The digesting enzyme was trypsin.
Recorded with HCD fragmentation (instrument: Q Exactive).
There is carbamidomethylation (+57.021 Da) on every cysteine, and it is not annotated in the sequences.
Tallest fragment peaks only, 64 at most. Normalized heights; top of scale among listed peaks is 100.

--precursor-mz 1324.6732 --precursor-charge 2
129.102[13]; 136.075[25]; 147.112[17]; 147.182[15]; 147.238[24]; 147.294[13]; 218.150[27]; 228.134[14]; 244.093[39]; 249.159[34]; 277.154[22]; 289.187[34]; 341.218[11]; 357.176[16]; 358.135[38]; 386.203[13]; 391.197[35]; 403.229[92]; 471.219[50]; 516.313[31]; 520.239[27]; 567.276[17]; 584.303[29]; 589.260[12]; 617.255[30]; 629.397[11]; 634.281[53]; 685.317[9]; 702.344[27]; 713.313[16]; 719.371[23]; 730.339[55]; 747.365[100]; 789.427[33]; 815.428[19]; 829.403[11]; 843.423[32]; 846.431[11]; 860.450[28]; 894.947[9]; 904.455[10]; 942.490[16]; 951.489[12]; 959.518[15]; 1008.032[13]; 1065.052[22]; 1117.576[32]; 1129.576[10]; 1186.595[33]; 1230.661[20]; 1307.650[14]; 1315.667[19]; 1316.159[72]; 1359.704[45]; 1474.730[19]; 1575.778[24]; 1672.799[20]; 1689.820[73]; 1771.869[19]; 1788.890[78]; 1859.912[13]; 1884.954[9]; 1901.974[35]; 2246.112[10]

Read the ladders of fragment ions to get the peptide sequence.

Precursor at m/z 1324.6732 and 2+, hence neutral mass 2647.332 Da.

The y ladder begins at 19.018 (water plus a proton) and is read from the C-terminus:
y1 147.112: +128.094 = K
y2 218.150: +71.038 = A
y3 289.187: +71.037 = A
y4 403.229: +114.042 = N
y5 516.313: +113.084 = L/I
y6 629.397: +113.084 = L/I
y7 789.427: +160.030 = C(+57.02)
y8 904.455: +115.028 = D
y10 1117.576: +213.121 = a gap that fits G + R, or N + V (order open)
y11 1230.661: +113.085 = L/I
y12 1359.704: +129.043 = E
y13 1474.730: +115.026 = D
y14 1575.778: +101.048 = T
y15 1689.820: +114.042 = N
y16 1788.890: +99.070 = V
y17 1901.974: +113.084 = L/I
What is left from the last y ion to MH+: 746.37 = an unresolved gap

b ions: N-terminus first, starting mass one proton (1.007):
b2 277.154: +276.147 = a gap that fits L/I + Y (order open)
b3 391.197: +114.043 = N
b4 520.239: +129.042 = E
b5 634.281: +114.042 = N
b6 747.365: +113.084 = L/I
b7 860.450: +113.085 = L/I
b8 959.518: +99.068 = V
b ion 1859.912: +900.394 = an unresolved gap
b ion 2246.112: +386.200 = an unresolved gap

Combined: <276.147>NENLLVNTDEL<213.121>DCLLNAAK. These steps give only the mass of each gap. I and L are not distinguished.

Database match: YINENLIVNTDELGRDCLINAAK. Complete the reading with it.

YI weighs 276.147, for the gap of 276.147.
GR weighs 213.123, for the gap of 213.121.
Total: 2647.328 Da calculated, 2647.332 Da from the precursor.

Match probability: 0.99
Assignments: [(147.112, "y1"), (218.150, "y2"), (289.187, "y3"), (403.229, "y4"), (516.313, "y5"), (629.397, "y6"), (789.427, "y7"), (904.455, "y8"), (1117.576, "y10"), (1230.661, "y11"), (1359.704, "y12"), (1474.730, "y13"), (1575.778, "y14"), (1689.820, "y15"), (1788.890, "y16"), (894.947, "y16(2+)"), (1901.974, "y17"), (951.489, "y17(2+)"), (1008.032, "y18(2+)"), (1065.052, "y19(2+)"), (1129.576, "y20(2+)"), (1186.595, "y21(2+)"), (277.154, "b2"), (391.197, "b3"), (520.239, "b4"), (634.281, "b5"), (747.365, "b6"), (860.450, "b7"), (959.518, "b8"), (1859.912, "b16"), (2246.112, "b19"), (129.102, "y1-H2O"), (386.203, "y4-NH3"), (1672.799, "y15-NH3"), (1771.869, "y16-NH3"), (1884.954, "y17-NH3"), (617.255, "b5-NH3"), (730.339, "b6-NH3"), (843.423, "b7-NH3"), (942.490, "b8-NH3"), (249.159, "a2"), (719.371, "a6"), (1315.667, "precursor-H2O(2+)"), (1316.159, "precursor-NH3(2+)"), (228.134, "IN internal"), (244.093, "NE internal"), (341.218, "NLI internal"), (357.176, "INE internal"), (358.135, "NEN internal"), (471.219, "INEN internal"), (136.075, "imm(Y)")]